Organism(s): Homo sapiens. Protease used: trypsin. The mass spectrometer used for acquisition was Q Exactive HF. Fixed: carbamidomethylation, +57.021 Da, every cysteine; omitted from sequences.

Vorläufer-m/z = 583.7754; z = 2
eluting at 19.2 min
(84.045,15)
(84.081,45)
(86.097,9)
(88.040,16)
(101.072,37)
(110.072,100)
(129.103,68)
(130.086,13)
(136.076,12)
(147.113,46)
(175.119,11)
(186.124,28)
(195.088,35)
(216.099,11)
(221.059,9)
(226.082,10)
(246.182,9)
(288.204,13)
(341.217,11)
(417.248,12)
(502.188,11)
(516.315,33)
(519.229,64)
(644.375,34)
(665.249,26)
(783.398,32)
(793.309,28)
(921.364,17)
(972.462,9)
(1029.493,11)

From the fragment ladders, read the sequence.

From precursor m/z 583.7754 and charge 2+, the neutral mass comes to 1165.536 Da.

y series, C-terminal end first, starting from the mass of water plus a proton (19.018):
y1 147.113: +128.095 = K
y2 246.182: +99.069 = V
y? 972.462: +726.280 = unidentified residues
y? 1029.493: +57.031 = G
Taking the last y ion from MH+ leaves 137.05 = H

The b ladder begins at 1.007 (a proton) and is read from the N-terminus:
b2 195.088: +194.081 = a gap, perhaps G + H
b4 502.188: +307.100 = a gap, perhaps C(+57.02) + F
b5 665.249: +163.061 = Y
b6 793.309: +128.060 = Q
b7 921.364: +128.055 = Q
Subtracting water and the last b ion from MH+: 227.17 = a gap, perhaps K + V

Partial sequence: HG(307.100 Da)YQQVK.

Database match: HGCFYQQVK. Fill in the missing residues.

307.100 = C(+57.02)F (calculated 307.099)
Whole peptide: calculated 1165.534 Da, measured 1165.536.

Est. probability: 0.99
Annotation: 147.11 (y1); 246.18 (y2); 972.46 (y7); 1029.49 (y8); 195.09 (b2); 502.19 (b4); 665.25 (b5); 793.31 (b6); 921.36 (b7); 129.10 (y1-18); 130.09 (y1-17); 84.05 (immonium Q-17); 84.08 (immonium K-17); 101.07 (immonium Q); 110.07 (immonium H); 136.08 (immonium Y)